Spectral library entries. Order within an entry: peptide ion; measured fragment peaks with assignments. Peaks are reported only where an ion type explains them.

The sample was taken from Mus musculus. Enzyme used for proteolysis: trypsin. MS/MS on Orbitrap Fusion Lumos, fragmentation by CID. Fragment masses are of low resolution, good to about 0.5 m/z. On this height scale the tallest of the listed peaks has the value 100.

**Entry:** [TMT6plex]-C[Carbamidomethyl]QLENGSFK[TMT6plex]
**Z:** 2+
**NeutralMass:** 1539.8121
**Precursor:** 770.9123
| m/e | RA | annotation |
| --- | --- | --- |
| 362.3 | 17 | a1 |
| 376.3 | 55 | y1 |
| 390.2 | 49 | b1 |
| 518.3 | 65 | b2 |
| 523.4 | 40 | y2 |
| 603.3 | 36 | a3 |
| 610.5 | 31 | y3 |
| 631.3 | 78 | b3 |
| 667.4 | 69 | y4 |
| 760.4 | 85 | b4 |
| 761.8 | 57 | prec-H2O 2+ |
| 781.5 | 72 | y5 |
| 874.5 | 57 | b5 |
| 875.3 | 23 | b5 13C |
| 910.6 | 100 | y6 |
| 931.4 | 28 | b6 |
| 1018.6 | 46 | b7 |
| 1023.6 | 59 | y7 |
| 1134.7 | 30 | y8-NH3 |
| 1137.6 | 16 | a8 |
| 1151.7 | 67 | y8 |
| 1165.6 | 58 | b8 |
END
Assignment confidence: 0.99

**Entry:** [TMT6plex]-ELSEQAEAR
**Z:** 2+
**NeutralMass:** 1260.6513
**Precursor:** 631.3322
| m/e | RA | annotation |
| --- | --- | --- |
| 246.1 | 42 | y2 |
| 359.2 | 17 | b1 |
| 472.3 | 22 | b2 |
| 531.4 | 16 | a3 |
| 574.4 | 43 | y5 |
| 575.3 | 12 | y5 13C |
| 622.6 | 33 | prec-H2O 2+ |
| 688.4 | 51 | b4 |
| 689.4 | 13 | b4 13C |
| 790.4 | 17 | y7 |
| 816.5 | 21 | b5 |
| 887.5 | 22 | b6 |
| 903.5 | 24 | y8 |
| 904.5 | 12 | y8 13C |
| 1016.6 | 100 | b7 |
| 1017.6 | 20 | b7 13C |
| 1087.6 | 15 | b8 |
END
Assignment confidence: 0.99

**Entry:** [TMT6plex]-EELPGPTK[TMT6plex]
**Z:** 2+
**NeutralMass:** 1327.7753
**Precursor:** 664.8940
| m/e | RA | annotation |
| --- | --- | --- |
| 331.2 | 3 | a1 |
| 359.2 | 9 | b1 |
| 376.3 | 6 | y1 |
| 477.3 | 1 | y2 |
| 488.3 | 50 | b2 |
| 489.3 | 5 | b2 13C |
| 573.3 | 12 | a3 |
| 601.4 | 69 | b3 |
| 602.3 | 10 | b3 13C |
| 631.5 | 11 | y4 |
| 655.9 | 5 | prec-H2O 2+ |
| 698.4 | 3 | b4 |
| 710.5 | 2 | y5-H2O |
| 728.5 | 100 | y5 |
| 729.5 | 20 | y5 13C |
| 755.5 | 5 | b5 |
| 841.5 | 16 | y6 |
| 842.5 | 3 | y6 13C |
| 952.6 | 2 | y7-H2O |
| 970.6 | 7 | y7 |
| 971.5 | 3 | y7 13C |
END
Assignment confidence: 0.99